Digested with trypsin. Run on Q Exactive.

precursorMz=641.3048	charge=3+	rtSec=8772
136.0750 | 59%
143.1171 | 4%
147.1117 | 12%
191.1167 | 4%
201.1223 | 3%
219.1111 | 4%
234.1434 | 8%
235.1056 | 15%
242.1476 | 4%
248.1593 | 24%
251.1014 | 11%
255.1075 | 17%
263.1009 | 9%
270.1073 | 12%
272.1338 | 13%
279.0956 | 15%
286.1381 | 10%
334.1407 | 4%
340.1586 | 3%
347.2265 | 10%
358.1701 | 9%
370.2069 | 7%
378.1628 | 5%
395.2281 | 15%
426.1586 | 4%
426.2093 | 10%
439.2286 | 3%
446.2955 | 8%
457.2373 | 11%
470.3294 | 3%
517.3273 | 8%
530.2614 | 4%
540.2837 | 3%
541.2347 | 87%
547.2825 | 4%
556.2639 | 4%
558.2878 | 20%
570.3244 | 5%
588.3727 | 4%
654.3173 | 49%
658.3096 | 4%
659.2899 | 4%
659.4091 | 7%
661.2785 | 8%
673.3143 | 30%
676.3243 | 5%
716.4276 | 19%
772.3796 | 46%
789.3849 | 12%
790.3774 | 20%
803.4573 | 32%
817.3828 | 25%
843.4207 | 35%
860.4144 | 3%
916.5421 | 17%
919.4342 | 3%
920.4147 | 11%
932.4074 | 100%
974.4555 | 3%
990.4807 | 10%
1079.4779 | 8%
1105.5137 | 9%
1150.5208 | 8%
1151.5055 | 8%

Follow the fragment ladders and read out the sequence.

The precursor ion (m/z 641.3048, charge 3+) has a neutral mass of 1920.893 Da.

y ions: C-terminus first, starting mass water plus a proton (19.018):
y1 147.1117: +128.0939 = K
y2 248.1593: +101.0476 = T
y3 395.2281: +147.0688 = F
y4 558.2878: +163.0597 = Y
y5 673.3143: +115.0265 = D
y6 772.3796: +99.0653 = V
y7 843.4207: +71.0411 = A
y8 990.4807: +147.0600 = F
y9 1105.5137: +115.0330 = D
Remaining mass between the last y ion and MH+: 816.39 = an unresolved gap

b series, read from the N-terminus, starting from a proton (1.007):
b2 272.1338: +271.1265 = possibly D + R (order not shown)
b4 426.2093: +154.0755 = possibly G + P (order not shown)
b5 541.2347: +115.0254 = D
b6 654.3173: +113.0826 = L/I
b7 817.3828: +163.0655 = Y
b8 932.4074: +115.0246 = D
b9 1079.4779: +147.0705 = F
b10 1150.5208: +71.0429 = A

That gives (271.1265 Da)(154.0755 Da)DLYDFAVDYFTK; these steps do not settle the rest. L = Leu or Ile.

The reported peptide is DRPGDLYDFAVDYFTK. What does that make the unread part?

Gap 271.1265 -> DR (271.128)
Gap 154.0755 -> PG (154.074)
Calculated mass 1920.889 Da; observed 1920.893 Da.

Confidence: secure, 99%
Interpreted peaks: b8 = 932.4074, b5 = 541.2347, Y immonium = 136.0750, b6 = 654.3173, y6 = 772.3796, y7 = 843.4207, y5 = 673.3143, b7 = 817.3828, y2 = 248.1593, y4 = 558.2878, b2-NH3 = 255.1075, internal DF-CO = 235.1056, internal YD = 279.0956, y3 = 395.2281, b2 = 272.1338, a7 = 789.3849, internal PGD = 270.1073, y1 = 147.1117, internal YD-CO = 251.1014, y8 = 990.4807, internal GDL = 286.1381, b4 = 426.2093, y9 = 1105.5137, internal DF = 263.1009, b10 = 1150.5208, b9 = 1079.4779, internal PGDLYD = 661.2785, internal VDY = 378.1628, internal FA-CO = 191.1167, internal DFA = 334.1407, internal FA = 219.1111, y4-H2O = 540.2837
Looks chimeric with: QLSFAENFALSGAAAVISK (3+), giving y2 = 234.1434, b2 = 242.1476, y3 = 347.2265, y4 = 446.2955, b5 = 547.2825, y6 = 588.3727, y7 = 659.4091, b6 = 676.3243, y8 = 716.4276, y9 = 803.4573, y10 = 916.5421